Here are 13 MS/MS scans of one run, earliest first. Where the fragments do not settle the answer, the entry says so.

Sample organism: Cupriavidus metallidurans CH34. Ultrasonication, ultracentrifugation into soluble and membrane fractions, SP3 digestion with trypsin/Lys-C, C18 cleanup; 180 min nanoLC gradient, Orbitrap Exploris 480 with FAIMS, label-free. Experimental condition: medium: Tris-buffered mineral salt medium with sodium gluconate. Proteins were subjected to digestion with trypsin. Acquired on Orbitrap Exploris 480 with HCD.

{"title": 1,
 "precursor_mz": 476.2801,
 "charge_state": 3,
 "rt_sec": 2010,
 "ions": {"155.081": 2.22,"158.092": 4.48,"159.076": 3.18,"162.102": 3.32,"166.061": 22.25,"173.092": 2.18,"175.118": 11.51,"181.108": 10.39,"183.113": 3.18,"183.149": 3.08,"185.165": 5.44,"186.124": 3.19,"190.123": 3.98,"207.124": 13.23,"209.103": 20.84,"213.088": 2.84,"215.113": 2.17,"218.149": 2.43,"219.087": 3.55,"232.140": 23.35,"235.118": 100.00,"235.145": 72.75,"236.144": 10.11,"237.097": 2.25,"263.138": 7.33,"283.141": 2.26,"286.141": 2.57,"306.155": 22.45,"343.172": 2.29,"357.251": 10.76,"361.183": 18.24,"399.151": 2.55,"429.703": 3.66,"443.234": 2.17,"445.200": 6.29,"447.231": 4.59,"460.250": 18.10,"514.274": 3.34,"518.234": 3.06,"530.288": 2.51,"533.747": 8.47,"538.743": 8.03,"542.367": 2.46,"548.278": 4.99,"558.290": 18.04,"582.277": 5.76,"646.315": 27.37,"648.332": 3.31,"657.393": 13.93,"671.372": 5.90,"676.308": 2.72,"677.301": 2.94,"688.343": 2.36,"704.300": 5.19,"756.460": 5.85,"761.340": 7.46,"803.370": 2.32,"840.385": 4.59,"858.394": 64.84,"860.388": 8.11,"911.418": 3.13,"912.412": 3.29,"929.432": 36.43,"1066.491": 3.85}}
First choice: SGKGDIIVN(+0.98)GKPIK
Assignment confidence: 0.75
Close rivals: something else - 0.25
Assignments:
ion	m/z
y3	357.25
b9²⁺	443.23
b5	445.20
y5	542.37
b6	558.29
y6	657.39
b7	671.37
y7	756.46

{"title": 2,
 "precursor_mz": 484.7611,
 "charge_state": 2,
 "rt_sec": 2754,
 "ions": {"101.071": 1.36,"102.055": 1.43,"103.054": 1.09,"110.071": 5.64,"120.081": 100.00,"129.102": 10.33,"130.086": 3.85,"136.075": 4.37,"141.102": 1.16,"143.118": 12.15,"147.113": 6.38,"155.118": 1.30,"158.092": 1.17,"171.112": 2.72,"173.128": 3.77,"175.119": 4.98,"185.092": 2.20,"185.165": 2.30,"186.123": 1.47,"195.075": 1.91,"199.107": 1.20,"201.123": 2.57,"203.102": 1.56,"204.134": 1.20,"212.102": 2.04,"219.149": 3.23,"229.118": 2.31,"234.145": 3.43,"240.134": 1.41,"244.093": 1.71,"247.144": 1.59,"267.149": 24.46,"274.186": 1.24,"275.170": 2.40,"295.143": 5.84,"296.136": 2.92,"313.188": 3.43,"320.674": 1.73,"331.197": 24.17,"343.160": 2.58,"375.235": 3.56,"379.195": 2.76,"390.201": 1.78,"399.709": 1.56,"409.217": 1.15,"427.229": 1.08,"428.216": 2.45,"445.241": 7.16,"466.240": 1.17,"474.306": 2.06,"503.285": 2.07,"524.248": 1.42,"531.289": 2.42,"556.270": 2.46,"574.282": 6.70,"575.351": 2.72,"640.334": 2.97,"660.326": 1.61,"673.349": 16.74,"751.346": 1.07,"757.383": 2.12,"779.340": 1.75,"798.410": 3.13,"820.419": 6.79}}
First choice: GISAHIDAGK
Assignment confidence: 0.90
Intensity explained: 18%
Assignments:
ion	m/z
imm(H)	110.07
y1-H2O	129.10
y1-NH3	130.09
a2	143.12
y1	147.11
b2	171.11
y2-H2O	186.12
y2	204.13
b3-H2O	240.13
y3	275.17
y6²⁺	320.67
y4	390.20
y8²⁺	399.71
b5	466.24
y5	503.29
y6	640.33
y8	798.41

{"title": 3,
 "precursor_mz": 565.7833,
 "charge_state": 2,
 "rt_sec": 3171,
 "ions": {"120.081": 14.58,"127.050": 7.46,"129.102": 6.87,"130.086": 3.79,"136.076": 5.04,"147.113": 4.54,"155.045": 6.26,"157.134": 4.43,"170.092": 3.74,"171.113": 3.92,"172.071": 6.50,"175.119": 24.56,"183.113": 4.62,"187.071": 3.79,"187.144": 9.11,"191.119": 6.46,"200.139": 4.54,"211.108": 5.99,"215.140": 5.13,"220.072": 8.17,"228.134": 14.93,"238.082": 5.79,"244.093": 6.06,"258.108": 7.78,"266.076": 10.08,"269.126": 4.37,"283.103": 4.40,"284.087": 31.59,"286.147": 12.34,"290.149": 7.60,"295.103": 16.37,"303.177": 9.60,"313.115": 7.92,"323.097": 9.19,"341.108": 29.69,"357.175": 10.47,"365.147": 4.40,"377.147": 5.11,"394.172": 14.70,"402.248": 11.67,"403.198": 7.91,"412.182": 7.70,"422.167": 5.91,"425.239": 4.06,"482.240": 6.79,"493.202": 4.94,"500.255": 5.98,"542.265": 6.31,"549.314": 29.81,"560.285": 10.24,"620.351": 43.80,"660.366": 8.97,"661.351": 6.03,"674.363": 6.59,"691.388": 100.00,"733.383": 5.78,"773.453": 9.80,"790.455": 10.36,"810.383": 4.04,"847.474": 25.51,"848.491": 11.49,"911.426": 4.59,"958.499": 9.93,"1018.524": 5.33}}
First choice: GN(-17.03)EGVAAFVQR
Assignment confidence: 0.70
Close rivals: something else - 0.30
Assignments:
ion	m/z
imm(F)	120.08
a2	127.05
b2	155.05
internal VA	171.11
y1	175.12
internal EG	187.07
internal VQ-CO	200.14
internal VQ	228.13
b3-H2O	266.08
b3	284.09
y2-NH3	286.15
internal AAF	290.15
y2	303.18
a4	313.12
b4-H2O	323.10
b4	341.11
internal EGVA	357.18
y3	402.25
b5-H2O	422.17
b6-H2O	493.20
y4	549.31
y5	620.35
y6-NH3	674.36
y6	691.39
y7	790.46
b9-H2O	810.38
y8	847.47

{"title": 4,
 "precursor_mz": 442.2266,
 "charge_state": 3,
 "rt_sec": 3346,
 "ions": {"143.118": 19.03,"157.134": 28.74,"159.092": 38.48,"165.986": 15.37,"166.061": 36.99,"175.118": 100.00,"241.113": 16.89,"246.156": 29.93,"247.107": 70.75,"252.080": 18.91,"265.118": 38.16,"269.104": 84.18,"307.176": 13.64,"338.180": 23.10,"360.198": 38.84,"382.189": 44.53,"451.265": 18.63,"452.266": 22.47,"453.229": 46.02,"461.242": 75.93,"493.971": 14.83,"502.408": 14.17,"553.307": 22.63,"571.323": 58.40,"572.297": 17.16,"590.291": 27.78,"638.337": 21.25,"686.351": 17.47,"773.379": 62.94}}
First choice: MHLAVSDET(-18.01)LAR
Assignment confidence: 0.65
Close rivals: MHLAVSDE(-18.01)TLAR - 0.25
The peaks do not settle the modification site.
Assignments for the leading candidate:
ion	m/z
y1	175.12
a2	241.11
y2	246.16
b2	269.10
b3	382.19
b4	453.23
y5-H2O	553.31
y5	571.32
y6	686.35
y7	773.38

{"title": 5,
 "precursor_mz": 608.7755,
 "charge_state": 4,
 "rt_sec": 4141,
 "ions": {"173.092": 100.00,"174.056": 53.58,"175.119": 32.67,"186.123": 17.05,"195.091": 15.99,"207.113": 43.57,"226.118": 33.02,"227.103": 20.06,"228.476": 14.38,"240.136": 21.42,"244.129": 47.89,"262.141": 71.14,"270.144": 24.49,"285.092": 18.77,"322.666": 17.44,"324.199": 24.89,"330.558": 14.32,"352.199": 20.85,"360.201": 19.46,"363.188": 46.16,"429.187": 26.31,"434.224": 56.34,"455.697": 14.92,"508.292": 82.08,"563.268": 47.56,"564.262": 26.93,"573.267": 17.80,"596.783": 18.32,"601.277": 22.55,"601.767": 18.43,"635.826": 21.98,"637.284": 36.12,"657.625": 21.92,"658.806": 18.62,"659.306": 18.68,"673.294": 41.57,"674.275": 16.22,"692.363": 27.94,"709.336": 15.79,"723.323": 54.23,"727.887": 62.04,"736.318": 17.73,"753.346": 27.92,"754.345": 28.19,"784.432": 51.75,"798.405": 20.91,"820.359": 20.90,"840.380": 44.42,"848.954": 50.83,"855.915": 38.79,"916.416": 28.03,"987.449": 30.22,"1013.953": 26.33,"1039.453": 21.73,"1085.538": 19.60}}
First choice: TAAYGHFGREEPEFSW(+3.99)EATDK
Assignment confidence: 0.90
Intensity explained: 41%
Assignments:
ion	m/z
b2	173.09
b3-H2O	226.12
b3	244.13
y2	262.14
y3	363.19
internal AYGH	429.19
y4	434.22
y5	563.27
b6	601.28
b11-NH3²⁺	601.77
b12²⁺	658.81
b12²⁺ M+1	659.31
b13²⁺	723.32
y12²⁺	736.32
y6	753.35
y7	840.38
y15²⁺	916.42
y8	987.45

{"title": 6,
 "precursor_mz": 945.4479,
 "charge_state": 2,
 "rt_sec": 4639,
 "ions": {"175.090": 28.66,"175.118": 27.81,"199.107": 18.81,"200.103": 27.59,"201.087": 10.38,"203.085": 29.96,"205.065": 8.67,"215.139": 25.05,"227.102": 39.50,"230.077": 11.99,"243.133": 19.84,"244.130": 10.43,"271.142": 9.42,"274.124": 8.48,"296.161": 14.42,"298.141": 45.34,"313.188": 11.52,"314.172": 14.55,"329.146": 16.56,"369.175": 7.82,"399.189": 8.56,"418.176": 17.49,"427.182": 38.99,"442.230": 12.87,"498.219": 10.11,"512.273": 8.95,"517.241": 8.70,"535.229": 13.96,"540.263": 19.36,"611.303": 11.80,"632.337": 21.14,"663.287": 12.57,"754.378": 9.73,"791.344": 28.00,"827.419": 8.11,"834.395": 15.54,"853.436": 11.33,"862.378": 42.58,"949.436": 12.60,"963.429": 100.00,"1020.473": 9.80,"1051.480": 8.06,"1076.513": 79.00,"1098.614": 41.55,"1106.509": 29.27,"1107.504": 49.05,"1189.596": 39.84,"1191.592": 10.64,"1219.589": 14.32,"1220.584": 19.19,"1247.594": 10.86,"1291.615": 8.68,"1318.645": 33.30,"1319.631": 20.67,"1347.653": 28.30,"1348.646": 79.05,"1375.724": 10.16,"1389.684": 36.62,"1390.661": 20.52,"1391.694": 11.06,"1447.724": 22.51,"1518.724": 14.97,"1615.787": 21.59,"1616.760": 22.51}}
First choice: AMAPEAELLTAQQAC(+57.02)ER selected as M+1
Assignment confidence: 0.99
Intensity explained: 46%
Assignments:
ion	m/z
a2	175.09
y1	175.12
b2	203.09
b3	274.12
internal AEL-H2O	296.16
internal APE	298.14
internal AEL	314.17
internal APEA	369.18
internal PEAE	427.18
y4	535.23
internal PEAEL	540.26
y5	663.29
y6	791.34
y7	862.38
y8	963.43
y9	1076.51
y10	1189.60
y11	1318.65
y12	1389.68
y13	1518.72
y14	1615.79

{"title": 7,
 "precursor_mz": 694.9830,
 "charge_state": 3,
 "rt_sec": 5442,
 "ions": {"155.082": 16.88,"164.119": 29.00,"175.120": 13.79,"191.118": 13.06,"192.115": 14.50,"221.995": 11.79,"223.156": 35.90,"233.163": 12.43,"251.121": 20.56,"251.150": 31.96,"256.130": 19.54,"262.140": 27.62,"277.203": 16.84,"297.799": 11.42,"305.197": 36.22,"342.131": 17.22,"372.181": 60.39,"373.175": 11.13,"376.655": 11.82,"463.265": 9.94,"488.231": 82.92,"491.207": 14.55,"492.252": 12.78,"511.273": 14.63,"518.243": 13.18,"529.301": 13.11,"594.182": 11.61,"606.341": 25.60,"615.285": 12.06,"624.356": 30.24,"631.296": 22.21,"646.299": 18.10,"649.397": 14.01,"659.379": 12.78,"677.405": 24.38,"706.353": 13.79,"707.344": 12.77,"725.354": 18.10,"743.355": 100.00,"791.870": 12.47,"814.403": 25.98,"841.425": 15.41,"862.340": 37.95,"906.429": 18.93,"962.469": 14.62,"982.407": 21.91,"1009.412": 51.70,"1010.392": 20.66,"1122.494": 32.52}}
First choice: MFTHC(+57.02)GQFLFAPGTPEDK
Assignment confidence: 0.90
Intensity explained: 47%
Assignments:
ion	m/z
internal PG	155.08
a2	251.12
internal PGT	256.13
y2	262.14
internal PED	342.13
y7²⁺	372.18
y3-H2O	373.18
y4	488.23
y6	646.30
y7-H2O	725.35
y7	743.36
y8	814.40
b7	862.34
b8	1009.41
b9	1122.49

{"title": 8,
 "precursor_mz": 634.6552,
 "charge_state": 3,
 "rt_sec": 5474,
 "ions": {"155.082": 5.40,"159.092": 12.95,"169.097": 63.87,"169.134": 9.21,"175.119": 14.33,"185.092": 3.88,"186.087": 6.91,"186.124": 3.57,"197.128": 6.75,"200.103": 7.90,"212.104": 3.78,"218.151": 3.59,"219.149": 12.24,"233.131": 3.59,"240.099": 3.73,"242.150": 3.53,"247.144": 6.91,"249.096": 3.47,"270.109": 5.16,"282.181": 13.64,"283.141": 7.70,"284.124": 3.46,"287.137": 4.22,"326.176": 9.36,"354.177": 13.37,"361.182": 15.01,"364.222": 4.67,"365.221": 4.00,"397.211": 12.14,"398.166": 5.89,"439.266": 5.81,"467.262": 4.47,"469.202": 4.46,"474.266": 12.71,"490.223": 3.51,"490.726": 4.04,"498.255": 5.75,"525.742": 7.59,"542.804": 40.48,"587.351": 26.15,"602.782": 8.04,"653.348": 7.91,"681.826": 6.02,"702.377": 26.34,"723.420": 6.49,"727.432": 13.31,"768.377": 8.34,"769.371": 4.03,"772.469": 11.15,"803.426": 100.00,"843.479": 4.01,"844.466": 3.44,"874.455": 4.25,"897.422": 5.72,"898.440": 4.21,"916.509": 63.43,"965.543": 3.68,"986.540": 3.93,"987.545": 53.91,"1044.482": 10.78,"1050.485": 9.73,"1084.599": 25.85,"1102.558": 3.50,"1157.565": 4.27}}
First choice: VFEQAGLLFEN(+0.98)NHGVAR
Assignment confidence: 0.80
Close rivals: something else - 0.20
Assignments:
ion	m/z
y1	175.12
a2	219.15
b2	247.14
y6	653.35
y7	768.38
y8	897.42
b9-H2O	987.55
y9	1044.48
y10	1157.57

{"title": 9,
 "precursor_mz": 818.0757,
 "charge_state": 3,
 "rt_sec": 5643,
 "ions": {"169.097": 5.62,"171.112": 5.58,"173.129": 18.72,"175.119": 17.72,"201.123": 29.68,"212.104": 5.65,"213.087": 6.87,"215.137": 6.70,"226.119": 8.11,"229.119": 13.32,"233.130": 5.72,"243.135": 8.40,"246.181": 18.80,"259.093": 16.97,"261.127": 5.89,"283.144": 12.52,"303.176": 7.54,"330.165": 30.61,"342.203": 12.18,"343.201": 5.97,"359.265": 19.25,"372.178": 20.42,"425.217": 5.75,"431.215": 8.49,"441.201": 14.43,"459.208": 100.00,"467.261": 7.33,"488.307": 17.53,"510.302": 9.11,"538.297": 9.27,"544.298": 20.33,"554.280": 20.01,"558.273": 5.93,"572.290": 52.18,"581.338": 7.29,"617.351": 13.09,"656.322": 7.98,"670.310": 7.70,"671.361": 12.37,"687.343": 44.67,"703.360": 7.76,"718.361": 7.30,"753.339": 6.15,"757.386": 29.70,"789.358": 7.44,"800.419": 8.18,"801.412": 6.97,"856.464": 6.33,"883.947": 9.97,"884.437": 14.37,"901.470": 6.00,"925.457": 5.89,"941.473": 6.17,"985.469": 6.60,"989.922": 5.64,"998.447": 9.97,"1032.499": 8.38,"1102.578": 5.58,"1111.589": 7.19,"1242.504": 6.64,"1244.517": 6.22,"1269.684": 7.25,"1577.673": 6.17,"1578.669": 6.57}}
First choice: GLPAGAAPPTM(+15.99)PDVQMTIPASEQR selected as M+1
Assignment confidence: 0.70
Close rivals: GLPAGAAPPTMPDVQM(+15.99)TIPASEQR selected as M+1 - 0.15; something else - 0.15
The peaks do not settle the modification site.
Assignments for the leading candidate:
ion	m/z
b2	171.11
y1	175.12
internal PAG	226.12
y2	303.18
b6	467.26
a7	510.30
b7	538.30
y6-NH3	670.31
y6	687.34
y7	800.42
y8-NH3	884.44
y8	901.47
y9	1032.50

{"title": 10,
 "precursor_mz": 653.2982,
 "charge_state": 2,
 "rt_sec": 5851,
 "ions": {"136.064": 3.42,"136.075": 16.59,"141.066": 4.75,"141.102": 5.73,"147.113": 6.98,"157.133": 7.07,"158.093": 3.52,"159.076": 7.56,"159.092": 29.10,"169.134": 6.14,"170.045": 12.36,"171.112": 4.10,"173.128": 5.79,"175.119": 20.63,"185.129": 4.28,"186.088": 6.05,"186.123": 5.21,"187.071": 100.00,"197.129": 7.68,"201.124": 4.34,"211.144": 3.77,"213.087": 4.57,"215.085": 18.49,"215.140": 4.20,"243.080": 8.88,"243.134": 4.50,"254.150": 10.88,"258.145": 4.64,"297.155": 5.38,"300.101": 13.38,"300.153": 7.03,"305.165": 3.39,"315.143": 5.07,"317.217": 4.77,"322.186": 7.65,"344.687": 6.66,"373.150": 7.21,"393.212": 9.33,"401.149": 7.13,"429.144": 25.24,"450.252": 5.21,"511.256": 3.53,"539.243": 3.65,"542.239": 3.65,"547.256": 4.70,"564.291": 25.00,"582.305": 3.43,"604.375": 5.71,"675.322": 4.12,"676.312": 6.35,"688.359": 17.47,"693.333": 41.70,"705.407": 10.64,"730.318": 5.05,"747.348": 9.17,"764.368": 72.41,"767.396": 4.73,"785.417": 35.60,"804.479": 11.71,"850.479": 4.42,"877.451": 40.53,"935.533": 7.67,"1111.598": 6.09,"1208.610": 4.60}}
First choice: C(+39.99)VGELAENQFR
Assignment confidence: 0.75
Close rivals: something else - 0.25
Assignments:
ion	m/z
internal LA-CO	157.13
y1-NH3	158.09
internal GE-CO	159.08
y1	175.12
internal LA	185.13
internal GE	187.07
a2	215.09
internal EL-CO	215.14
b2	243.08
internal EL	243.13
b3	300.10
internal GEL	300.15
y2	322.19
a4	401.15
b4	429.14
y4	564.29
y5-H2O	675.32
y5-NH3	676.31
y5	693.33
y6-NH3	747.35
y6	764.37
y7	877.45

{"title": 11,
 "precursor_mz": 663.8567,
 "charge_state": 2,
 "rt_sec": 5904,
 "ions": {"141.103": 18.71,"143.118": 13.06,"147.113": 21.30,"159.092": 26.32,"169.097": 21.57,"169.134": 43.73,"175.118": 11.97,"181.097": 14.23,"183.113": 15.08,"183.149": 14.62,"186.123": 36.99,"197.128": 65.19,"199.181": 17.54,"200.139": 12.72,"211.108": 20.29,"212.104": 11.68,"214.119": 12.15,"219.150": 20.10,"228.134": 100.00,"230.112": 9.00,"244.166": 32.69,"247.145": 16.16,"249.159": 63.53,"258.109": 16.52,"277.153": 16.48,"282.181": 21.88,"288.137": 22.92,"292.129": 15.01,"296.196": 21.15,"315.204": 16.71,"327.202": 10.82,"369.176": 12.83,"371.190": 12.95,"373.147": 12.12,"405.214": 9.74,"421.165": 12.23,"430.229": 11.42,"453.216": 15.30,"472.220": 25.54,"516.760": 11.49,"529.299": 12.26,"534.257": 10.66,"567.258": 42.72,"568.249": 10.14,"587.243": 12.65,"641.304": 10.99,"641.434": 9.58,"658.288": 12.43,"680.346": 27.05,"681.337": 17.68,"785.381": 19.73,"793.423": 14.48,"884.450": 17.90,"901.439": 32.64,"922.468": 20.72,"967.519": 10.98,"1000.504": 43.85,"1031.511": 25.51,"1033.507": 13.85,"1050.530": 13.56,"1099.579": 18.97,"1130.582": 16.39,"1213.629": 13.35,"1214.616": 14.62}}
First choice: INVVD(-18.01)GFAVDAPK
Assignment confidence: 0.85
Close rivals: something else - 0.15
Intensity explained: 26%
Assignments:
ion	m/z
y1	147.11
a2	200.14
b2-NH3	211.11
b2	228.13
y2	244.17
y3	315.20
b3	327.20
y4	430.23
y5	529.30
y9	901.44
y10	1000.50
y11	1099.58
y12	1213.63

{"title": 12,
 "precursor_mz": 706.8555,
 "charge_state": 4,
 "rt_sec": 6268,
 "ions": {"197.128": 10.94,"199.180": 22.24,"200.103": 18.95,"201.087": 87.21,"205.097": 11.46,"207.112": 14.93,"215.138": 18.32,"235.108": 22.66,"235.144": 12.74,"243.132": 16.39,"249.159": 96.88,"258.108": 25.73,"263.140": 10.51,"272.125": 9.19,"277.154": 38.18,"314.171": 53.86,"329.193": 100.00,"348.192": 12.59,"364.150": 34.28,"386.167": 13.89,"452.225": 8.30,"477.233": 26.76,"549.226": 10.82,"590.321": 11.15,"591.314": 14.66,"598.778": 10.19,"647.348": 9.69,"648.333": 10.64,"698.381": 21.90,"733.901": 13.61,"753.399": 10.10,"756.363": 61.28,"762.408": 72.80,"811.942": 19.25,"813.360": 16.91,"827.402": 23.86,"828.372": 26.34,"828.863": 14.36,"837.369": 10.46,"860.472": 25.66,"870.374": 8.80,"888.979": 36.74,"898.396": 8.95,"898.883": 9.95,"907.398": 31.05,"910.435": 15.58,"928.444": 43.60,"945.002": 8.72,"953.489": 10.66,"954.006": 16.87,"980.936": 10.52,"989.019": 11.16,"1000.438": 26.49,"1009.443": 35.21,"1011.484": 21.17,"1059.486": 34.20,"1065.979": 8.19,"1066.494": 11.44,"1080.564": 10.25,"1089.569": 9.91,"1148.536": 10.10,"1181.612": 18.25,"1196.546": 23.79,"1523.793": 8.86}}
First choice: DAAQYVAEAEGPVGATITAH(+57.02)HLLYNR
Assignment confidence: 0.35
Close rivals: DAAQYVAEAEGPVGATITAHH(+57.02)LLYNR - 0.35; something else - 0.30
The peaks do not settle the modification site.
Assignments for the leading candidate:
ion	m/z
b3	258.11
internal AEA	272.13
b4	386.17
y3	452.23
b5	549.23
y9²⁺	591.31
y11²⁺	698.38
y12²⁺	733.90
y13-H2O²⁺	753.40
y13²⁺	762.41
y14²⁺	811.94
y15²⁺	860.47
y16²⁺	888.98
y17-NH3²⁺	945.00
y17²⁺	953.49
y18²⁺	989.02
y8	1080.56
y9	1181.61
y13	1523.79

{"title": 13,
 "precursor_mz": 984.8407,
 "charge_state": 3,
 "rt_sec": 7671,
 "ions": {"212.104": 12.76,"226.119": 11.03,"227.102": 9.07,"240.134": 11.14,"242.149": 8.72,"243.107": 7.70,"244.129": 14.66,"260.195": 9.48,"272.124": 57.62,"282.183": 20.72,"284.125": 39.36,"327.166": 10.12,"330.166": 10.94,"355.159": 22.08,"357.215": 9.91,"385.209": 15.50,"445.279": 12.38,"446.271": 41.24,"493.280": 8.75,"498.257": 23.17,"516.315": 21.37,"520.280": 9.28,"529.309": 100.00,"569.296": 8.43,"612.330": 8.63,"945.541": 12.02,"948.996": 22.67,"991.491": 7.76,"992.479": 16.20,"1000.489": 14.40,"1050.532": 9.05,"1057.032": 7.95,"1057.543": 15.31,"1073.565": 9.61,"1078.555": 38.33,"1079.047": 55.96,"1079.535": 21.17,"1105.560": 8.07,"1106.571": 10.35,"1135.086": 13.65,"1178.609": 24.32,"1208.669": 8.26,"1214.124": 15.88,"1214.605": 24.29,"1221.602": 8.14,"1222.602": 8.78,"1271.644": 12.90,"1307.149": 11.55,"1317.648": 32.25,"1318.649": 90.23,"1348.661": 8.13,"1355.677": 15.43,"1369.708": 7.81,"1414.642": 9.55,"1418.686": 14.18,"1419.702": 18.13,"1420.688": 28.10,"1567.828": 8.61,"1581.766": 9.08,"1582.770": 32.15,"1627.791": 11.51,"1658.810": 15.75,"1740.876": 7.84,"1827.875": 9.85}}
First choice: GIAPADASLGSDWQAFRPASPVLDPVTGR selected as M+1
Assignment confidence: 0.90
Intensity explained: 36%
Assignments:
ion	m/z
internal APA	240.13
b3	242.15
internal IAP	282.18
internal PAD	284.13
internal APAD	355.16
y5	529.31
y17²⁺	949.00
b20-NH3²⁺	991.49
y20²⁺	1078.56
y20²⁺ M+1	1079.05
y21²⁺	1135.09
y22²⁺	1178.61
y12	1208.67
y23²⁺	1214.12
y24²⁺	1271.64
y25²⁺	1307.15
y26²⁺	1355.68